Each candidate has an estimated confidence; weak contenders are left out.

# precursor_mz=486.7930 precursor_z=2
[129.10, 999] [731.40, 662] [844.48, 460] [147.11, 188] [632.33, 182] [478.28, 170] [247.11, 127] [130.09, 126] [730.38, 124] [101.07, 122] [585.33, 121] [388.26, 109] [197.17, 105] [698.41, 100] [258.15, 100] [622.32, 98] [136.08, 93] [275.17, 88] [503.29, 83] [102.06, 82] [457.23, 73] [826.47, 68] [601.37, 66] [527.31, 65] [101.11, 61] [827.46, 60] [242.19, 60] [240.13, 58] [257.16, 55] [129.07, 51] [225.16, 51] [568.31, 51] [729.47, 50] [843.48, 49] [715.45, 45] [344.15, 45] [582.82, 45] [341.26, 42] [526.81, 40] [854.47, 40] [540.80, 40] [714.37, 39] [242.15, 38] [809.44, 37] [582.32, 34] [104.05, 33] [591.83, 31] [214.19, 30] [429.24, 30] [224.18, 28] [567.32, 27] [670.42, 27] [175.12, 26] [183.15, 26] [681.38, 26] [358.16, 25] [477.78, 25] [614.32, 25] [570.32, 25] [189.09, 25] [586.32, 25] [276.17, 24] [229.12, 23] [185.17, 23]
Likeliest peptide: KLVEDLQK
Confidence: 99%
Mods: none
Molecular formula: C43H77N11O14
Calculated mass: 971.5651 Da
Precursor error: +6.5 ppm
Intensity explained: 76%
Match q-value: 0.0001
Residues the ladder does not order: none
Interpreted peaks:
- y_1+, 147.11
- y_2+, 275.17
- y_3+, 388.26
- y_4+, 503.29
- y_5+, 632.33
- y_6+, 731.40
- y_7+, 844.48
- b_2+, 242.19
- b_3+, 341.26
- b_5+, 585.33
- b_6+, 698.41
- b_7+, 826.47
- y_1-H2O+, 129.10
- y_1-NH3+, 130.09
- y_2-H2O+, 257.16
- y_2-NH3+, 258.15
- y_5-H2O+, 614.32
- y_6-NH3+, 714.37
- y_7-NH3+, 827.46
- b_2-H2O+, 224.18
- b_2-NH3+, 225.16
- b_5-H2O+, 567.32
- b_5-NH3+, 568.31
- b_6-NH3+, 681.38
- b_7-NH3+, 809.44
- a_1+, 101.11
- a_2+, 214.19
- a_6+, 670.42
- parent-NH3++, 478.28
- internal VE, 229.12
- internal LQ, 242.15
- internal VED, 344.15
- internal EDL, 358.16
- internal LVED, 457.23
- Q immonium, 101.07
- E immonium, 102.06

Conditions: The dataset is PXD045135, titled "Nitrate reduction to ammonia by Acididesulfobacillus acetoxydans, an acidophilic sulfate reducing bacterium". Taxon: Acididesulfobacillus acetoxydans. Cells sonicated, proteins reduced, alkylated, captured by protein aggregation capture, trypsin digested, C8 cleanup; nanoLC EASY-nLC1000 C18 50 min gradient, Orbitrap Exploris 480 DDA, MaxQuant LFQ. Conditions of this sample: strain: DSM 29876; material: cells; medium: anoxic basal medium with glycerol and yeast extract; time: mid-exponential phase; treatment: sulfate as electron acceptor (20 mM sulfate). The protease used was trypsin. Instrument used: Orbitrap Exploris 480. Fragmentation used: HCD.